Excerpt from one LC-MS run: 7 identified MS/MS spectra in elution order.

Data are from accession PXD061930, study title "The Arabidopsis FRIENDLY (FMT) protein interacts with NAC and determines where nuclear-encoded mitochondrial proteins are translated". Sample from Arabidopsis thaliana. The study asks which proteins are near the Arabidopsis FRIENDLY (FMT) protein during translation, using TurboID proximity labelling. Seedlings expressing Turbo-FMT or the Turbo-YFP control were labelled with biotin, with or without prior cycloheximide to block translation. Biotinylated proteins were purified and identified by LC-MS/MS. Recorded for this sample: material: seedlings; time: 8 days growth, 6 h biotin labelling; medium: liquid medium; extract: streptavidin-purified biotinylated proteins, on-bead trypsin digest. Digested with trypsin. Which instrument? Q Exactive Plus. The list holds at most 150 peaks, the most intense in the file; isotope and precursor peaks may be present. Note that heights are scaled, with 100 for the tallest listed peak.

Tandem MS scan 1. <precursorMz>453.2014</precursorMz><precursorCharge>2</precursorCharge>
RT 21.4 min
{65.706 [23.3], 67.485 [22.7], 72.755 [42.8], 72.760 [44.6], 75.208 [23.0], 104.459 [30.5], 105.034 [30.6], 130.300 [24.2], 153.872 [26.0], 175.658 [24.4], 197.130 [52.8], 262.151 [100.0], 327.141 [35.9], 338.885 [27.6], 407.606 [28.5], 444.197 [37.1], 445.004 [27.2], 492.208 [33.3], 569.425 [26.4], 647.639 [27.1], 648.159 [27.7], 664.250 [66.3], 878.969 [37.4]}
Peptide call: QLGDDDSR - 90%
Modifications: none
Formula: C34H56N12O17
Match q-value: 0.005
Peak identities: y2 at 262.15; p-H2O++ at 444.20; y4 at 492.21; y6 at 664.25

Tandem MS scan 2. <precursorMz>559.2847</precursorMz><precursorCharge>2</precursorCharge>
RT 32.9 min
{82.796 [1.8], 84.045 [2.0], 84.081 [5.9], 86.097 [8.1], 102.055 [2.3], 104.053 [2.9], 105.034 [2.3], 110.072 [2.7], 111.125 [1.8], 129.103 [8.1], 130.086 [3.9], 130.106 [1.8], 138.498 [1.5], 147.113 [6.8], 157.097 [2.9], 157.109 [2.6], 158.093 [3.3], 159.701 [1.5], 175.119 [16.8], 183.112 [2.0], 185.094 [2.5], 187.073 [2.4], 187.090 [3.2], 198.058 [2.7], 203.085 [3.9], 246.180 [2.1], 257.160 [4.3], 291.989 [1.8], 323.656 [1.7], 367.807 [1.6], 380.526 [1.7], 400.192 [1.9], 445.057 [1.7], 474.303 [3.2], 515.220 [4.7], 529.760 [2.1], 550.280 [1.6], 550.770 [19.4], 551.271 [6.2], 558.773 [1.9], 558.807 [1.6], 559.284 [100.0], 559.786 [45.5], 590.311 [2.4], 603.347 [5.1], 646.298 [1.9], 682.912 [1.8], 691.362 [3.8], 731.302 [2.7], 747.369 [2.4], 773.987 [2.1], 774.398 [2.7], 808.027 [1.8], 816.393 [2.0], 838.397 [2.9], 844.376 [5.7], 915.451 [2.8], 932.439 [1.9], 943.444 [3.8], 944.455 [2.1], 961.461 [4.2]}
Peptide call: RNEDESIVR - 99%
Modifications: none
Formula: C44H76N16O18
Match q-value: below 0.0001
Peak identities: imm. E-H2O at 84.05; imm. L/I at 86.10; imm. E at 102.06; y1-H2O at 157.11; y1-NH3 at 158.09; y1 at 175.12; y2-NH3 at 257.16; b3 at 400.19; y4 at 474.30; b4 at 515.22; p-H2O++ at 550.28; p-NH3++ at 550.77; p-NH3++ iso1 at 551.27; p++ at 559.28; p++ iso1 at 559.79; y5 at 603.35; b6 at 731.30; b7 at 844.38; a8 at 915.45; b8 at 943.44; b8 iso1 at 944.46; y8 at 961.46

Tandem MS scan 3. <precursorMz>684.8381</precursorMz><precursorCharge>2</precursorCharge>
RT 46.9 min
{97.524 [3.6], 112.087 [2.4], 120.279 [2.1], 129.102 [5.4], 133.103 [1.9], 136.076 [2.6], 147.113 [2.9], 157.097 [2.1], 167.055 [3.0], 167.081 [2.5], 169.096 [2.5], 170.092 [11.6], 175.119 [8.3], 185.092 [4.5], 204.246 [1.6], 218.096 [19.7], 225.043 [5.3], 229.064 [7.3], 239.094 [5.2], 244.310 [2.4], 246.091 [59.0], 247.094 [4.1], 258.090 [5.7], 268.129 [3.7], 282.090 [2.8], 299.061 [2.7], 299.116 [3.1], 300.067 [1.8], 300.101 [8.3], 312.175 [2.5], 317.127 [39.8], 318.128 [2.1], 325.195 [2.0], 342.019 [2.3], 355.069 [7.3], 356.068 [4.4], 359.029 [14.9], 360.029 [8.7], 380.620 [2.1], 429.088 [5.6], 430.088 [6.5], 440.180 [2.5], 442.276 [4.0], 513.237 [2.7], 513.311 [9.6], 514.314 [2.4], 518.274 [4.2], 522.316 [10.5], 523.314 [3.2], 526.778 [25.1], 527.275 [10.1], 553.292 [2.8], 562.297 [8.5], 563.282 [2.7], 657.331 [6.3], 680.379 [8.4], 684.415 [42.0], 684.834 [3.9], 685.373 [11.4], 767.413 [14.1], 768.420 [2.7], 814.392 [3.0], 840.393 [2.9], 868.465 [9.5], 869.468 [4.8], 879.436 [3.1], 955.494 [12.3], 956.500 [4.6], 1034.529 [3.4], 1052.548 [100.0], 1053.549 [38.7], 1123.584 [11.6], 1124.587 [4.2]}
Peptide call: NMAPSTSGTPIHR - 99%
Modifications: none
Formula: C56H93N19O19S
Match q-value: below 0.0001
Peak identities: imm. R-NH3 at 112.09; PS-CO internal at 157.10; PS-H2O internal at 167.08; AP internal at 169.10; y1 at 175.12; PS internal at 185.09; a2 at 218.10; b2-NH3 at 229.06; b2 at 246.09; b2 iso1 at 247.09; b3-H2O at 299.12; b3-NH3 at 300.10; y2 at 312.18; b3 at 317.13; b3 iso1 at 318.13; y4 at 522.32; y10++ at 526.78; y10++ iso1 at 527.28; y11-H2O++ at 553.29; y11++ at 562.30; y6 at 680.38; p++ at 684.83; y7 at 767.41; y7 iso1 at 768.42; y8 at 868.47; y8 iso1 at 869.47; y9 at 955.49; y9 iso1 at 956.50; y10-H2O at 1034.53; y10 at 1052.55; y10 iso1 at 1053.55; y11 at 1123.58; y11 iso1 at 1124.59

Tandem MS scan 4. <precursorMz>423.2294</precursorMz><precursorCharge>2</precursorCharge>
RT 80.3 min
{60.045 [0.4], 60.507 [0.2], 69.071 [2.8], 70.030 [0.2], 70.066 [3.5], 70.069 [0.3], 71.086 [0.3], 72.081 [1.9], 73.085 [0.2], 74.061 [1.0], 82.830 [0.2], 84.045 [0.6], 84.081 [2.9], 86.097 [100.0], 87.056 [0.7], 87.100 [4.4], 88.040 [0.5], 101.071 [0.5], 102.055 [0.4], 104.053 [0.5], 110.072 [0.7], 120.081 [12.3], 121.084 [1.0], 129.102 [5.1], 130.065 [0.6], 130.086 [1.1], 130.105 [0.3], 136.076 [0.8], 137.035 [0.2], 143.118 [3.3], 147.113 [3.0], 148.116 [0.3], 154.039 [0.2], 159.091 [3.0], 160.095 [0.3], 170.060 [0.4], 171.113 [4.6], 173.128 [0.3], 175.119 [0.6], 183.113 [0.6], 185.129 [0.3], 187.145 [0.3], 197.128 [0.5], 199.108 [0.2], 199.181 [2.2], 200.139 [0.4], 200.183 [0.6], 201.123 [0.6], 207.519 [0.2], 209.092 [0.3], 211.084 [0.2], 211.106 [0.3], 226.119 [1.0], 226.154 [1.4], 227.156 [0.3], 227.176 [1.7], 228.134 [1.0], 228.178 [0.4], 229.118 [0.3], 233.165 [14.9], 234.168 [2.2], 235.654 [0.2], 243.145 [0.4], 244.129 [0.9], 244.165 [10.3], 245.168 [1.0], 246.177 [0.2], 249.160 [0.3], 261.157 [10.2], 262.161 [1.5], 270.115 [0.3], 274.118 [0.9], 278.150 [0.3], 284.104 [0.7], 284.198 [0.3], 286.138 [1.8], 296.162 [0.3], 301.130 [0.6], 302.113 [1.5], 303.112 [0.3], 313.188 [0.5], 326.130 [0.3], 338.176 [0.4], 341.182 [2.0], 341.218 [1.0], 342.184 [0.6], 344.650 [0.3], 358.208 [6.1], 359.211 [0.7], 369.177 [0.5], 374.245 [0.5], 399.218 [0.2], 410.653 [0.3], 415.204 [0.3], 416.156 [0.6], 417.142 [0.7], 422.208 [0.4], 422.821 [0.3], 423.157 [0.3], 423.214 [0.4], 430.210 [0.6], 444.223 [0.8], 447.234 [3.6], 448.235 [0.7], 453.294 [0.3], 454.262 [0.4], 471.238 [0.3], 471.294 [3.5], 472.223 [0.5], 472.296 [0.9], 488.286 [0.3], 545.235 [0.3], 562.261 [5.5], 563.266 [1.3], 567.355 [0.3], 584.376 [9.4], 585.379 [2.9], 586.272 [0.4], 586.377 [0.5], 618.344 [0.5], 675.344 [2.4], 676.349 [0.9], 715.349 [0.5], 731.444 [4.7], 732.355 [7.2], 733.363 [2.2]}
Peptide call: LGIDWNK - 99%
Modifications: none
Formula: C39H60N10O11
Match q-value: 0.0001
Peak identities: imm. K-NH3 at 84.08; imm. L/I at 86.10; imm. N at 87.06; imm. L/I iso1 at 87.10; imm. D at 88.04; y1-H2O at 129.10; y1-NH3 at 130.09; y1-H2O iso1 at 130.11; a2 at 143.12; y1 at 147.11; y1 iso1 at 148.12; imm. W at 159.09; imm. W iso1 at 160.10; b2 at 171.11; ID-CO internal at 201.12; ID internal at 229.12; y2-H2O at 243.15; y2-NH3 at 244.13; y2 at 261.16; y2 iso1 at 262.16; DW-CO internal at 274.12; b3 at 284.20; GID internal at 286.14; WN internal at 301.13; DW internal at 302.11; y5++ at 338.18; DWN internal at 416.16; y3-NH3 at 430.21; y3 at 447.23; y3 iso1 at 448.24; y4-NH3 at 545.24; y4 at 562.26; y4 iso1 at 563.27; y5 at 675.34; y5 iso1 at 676.35

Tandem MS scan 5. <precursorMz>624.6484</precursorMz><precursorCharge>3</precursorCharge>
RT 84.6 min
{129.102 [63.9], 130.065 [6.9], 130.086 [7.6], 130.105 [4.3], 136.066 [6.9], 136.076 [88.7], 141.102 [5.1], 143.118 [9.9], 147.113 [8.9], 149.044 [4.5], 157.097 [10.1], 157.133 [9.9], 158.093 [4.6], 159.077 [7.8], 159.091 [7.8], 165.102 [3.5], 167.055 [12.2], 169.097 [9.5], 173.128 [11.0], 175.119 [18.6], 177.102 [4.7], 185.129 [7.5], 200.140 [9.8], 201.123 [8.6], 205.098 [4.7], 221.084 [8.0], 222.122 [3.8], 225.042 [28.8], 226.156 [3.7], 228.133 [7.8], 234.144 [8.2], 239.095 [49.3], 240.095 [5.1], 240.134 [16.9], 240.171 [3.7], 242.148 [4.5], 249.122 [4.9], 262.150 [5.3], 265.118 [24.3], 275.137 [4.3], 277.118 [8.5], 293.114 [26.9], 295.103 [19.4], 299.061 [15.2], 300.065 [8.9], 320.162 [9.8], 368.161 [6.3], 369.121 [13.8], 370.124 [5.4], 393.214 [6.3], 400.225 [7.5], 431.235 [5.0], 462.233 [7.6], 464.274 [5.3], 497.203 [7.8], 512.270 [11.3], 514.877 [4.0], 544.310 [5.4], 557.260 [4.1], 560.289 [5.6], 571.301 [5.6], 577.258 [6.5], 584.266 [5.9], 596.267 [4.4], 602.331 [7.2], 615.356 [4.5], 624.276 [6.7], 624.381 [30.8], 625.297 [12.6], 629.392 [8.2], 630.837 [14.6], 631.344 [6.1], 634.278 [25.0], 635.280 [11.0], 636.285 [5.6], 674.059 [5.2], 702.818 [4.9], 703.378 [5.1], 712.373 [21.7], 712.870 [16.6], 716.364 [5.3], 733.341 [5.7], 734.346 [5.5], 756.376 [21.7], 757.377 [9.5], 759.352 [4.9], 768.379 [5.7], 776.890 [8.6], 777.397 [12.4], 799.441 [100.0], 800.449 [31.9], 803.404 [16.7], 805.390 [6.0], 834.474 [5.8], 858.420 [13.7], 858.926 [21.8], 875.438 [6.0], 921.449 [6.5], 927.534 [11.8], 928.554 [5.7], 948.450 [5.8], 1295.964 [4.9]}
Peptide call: GVYEYGFEKPSAIQQR - 99%
Modifications: none
Formula: C85H126N22O26
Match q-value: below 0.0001
Peak identities: a2 at 129.10; a2 iso1 at 130.11; imm. Y at 136.08; b2 at 157.10; y1-NH3 at 158.09; y1 at 175.12; b3 at 320.16; YGF internal at 368.16; y7++ at 400.23; y3 at 431.24; GFEK internal at 462.23; y8++ at 464.27; EYGF internal at 497.20; b10-NH3++ at 577.26; y10++ at 602.33; y5 at 615.36; y11++ at 630.84; y11++ iso1 at 631.34; y12++ at 712.37; y12++ iso1 at 712.87; y13-NH3++ at 768.38; y13++ at 776.89; y13++ iso1 at 777.40; y7 at 799.44; y7 iso1 at 800.45; y14++ at 858.42; y14++ iso1 at 858.93; y8 at 927.53

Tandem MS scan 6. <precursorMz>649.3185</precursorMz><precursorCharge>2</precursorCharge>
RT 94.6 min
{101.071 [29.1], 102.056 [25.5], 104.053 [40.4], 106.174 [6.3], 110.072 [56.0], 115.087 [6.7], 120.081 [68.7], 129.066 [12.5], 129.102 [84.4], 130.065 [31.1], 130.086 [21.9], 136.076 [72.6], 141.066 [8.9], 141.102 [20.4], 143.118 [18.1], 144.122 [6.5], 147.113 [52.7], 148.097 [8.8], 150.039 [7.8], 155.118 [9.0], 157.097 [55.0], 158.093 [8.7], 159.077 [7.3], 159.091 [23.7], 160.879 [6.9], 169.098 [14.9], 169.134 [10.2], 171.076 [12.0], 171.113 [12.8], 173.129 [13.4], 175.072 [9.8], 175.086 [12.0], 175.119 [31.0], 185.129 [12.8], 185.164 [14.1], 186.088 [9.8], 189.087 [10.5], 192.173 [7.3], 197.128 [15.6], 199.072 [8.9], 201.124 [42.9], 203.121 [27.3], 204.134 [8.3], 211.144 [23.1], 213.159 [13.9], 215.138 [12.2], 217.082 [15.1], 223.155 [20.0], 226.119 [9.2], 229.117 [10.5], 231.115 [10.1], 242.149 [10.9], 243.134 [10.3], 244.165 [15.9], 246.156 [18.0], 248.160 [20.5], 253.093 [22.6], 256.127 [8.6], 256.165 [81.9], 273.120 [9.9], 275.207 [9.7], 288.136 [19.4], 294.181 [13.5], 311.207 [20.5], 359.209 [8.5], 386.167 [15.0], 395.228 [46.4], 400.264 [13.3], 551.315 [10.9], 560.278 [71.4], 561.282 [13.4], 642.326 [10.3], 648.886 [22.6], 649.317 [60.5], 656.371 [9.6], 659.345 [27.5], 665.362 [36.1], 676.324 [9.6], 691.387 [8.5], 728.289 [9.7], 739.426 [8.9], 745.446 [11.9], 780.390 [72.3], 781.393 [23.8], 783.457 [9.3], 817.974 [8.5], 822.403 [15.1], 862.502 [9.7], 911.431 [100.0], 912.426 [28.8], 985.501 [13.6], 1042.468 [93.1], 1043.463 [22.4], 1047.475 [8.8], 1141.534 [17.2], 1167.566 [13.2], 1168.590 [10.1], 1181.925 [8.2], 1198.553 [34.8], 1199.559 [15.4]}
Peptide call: VGVMMDNGVFTK - 99%
Modifications: none
Formula: C56H92N14O17S2
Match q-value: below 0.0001
Peak identities: imm. M at 104.05; imm. F at 120.08; a2 at 129.10; y1-NH3 at 130.09; y1 at 147.11; b2 at 157.10; VM-CO internal at 203.12; VM internal at 231.12; y2 at 248.16; b3 at 256.17; GVM internal at 288.14; DNGV internal at 386.17; y3 at 395.23; y5 at 551.32; p++ at 649.32; y6 at 665.36; y7 at 780.39; y7 iso1 at 781.39; y8 at 911.43; y9 at 1042.47; y9 iso1 at 1043.46; y10 at 1141.53; y11 at 1198.55; y11 iso1 at 1199.56

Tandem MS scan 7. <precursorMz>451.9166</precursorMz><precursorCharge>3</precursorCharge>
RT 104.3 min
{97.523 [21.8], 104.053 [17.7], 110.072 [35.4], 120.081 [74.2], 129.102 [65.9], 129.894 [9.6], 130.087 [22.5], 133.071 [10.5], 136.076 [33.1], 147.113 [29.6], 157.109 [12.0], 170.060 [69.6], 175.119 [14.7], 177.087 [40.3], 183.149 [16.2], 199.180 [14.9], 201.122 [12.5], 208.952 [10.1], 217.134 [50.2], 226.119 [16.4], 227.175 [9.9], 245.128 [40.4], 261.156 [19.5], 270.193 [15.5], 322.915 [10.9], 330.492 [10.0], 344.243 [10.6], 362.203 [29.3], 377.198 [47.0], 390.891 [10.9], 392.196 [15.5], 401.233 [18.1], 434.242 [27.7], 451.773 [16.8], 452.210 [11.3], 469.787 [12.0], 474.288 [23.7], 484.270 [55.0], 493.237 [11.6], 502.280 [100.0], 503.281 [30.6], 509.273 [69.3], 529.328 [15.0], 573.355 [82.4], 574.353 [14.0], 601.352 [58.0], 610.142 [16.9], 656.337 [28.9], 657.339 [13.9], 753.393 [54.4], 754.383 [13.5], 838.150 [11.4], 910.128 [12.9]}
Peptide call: RIMTVPFFTNK - 99%
Modifications: none
Formula: C63H100N16O15S
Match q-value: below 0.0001
Peak identities: imm. M at 104.05; imm. F at 120.08; y1-H2O at 129.10; y1-NH3 at 130.09; y1 at 147.11; b3++ at 201.12; PF-CO internal at 217.13; PF internal at 245.13; y2 at 261.16; b2 at 270.19; y3 at 362.20; y6++ at 377.20; PFF internal at 392.20; b3 at 401.23; a4 at 474.29; b4-H2O at 484.27; b4 at 502.28; b4 iso1 at 503.28; y4 at 509.27; a5 at 573.36; a5 iso1 at 574.35; b5 at 601.35; y5 at 656.34; y5 iso1 at 657.34; y6 at 753.39